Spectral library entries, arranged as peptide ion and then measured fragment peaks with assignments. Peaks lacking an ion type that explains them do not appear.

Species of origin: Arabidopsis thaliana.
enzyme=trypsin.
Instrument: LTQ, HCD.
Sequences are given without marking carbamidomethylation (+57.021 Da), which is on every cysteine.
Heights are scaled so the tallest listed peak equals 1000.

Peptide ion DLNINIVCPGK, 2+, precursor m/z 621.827
129.102 747 <y1-H2O>
130.086 216 <y1-NH3>
147.112 373 <y1>
201.123 1000 <a2>
204.134 127 <y2>
229.118 450 <b2>
301.186 921 <y3>
343.160 565 <b3>
461.217 443 <y4>
499.262 138 <y9-NH3++>
560.285 267 <y5>
673.371 140 <y6>
787.412 476 <y7>
900.491 157 <y8>
Match probability: 0.99

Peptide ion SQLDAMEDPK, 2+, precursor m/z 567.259
101.071 167 <Imm-Q>
102.055 121 <Imm-E>
129.102 546 <y1-H2O>
130.086 264 <y1-NH3>
147.113 405 <y1>
199.072 133 <b2-NH3>
216.097 897 <b2>
226.155 114 <y2-H2O>
244.165 1000 <y2>
300.155 77 <LDA internal>
301.187 130 <a3>
619.271 86 <y5>
690.313 137 <y6>
805.335 201 <y7>
918.422 303 <y8>
Match probability: 0.99

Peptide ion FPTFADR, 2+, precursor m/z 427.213
120.081 1000 <Imm-F>
158.093 56 <y1-NH3>
175.119 475 <y1>
217.133 142 <a2>
245.128 79 <b2>
353.679 409 <y6++>
361.183 136 <y3>
508.251 362 <y4>
609.298 540 <y5>
706.351 199 <y6>
Match probability: 0.99

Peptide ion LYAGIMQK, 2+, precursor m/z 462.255
101.071 77 <Imm-Q>
104.053 52 <Imm-M>
129.102 472 <y1-H2O>
130.086 85 <y1-NH3>
136.076 1000 <Imm-Y>
147.113 143 <y1>
242.150 75 <AGI internal>
249.160 411 <a2>
258.144 76 <y2-NH3>
275.171 69 <y2>
277.155 97 <b2>
406.209 84 <y3>
576.320 65 <y5>
647.356 194 <y6>
810.416 56 <y7>
Match probability: 0.98

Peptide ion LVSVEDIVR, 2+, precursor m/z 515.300
102.055 65 <Imm-E>
175.119 266 <y1>
185.164 1000 <a2>
213.159 280 <b2>
282.182 69 <b3-H2O>
300.190 50 <b3>
387.271 93 <y3>
502.301 106 <y4>
631.339 196 <y5>
730.409 95 <y6>
817.440 963 <y7>
916.499 59 <y8>
Match probability: 0.99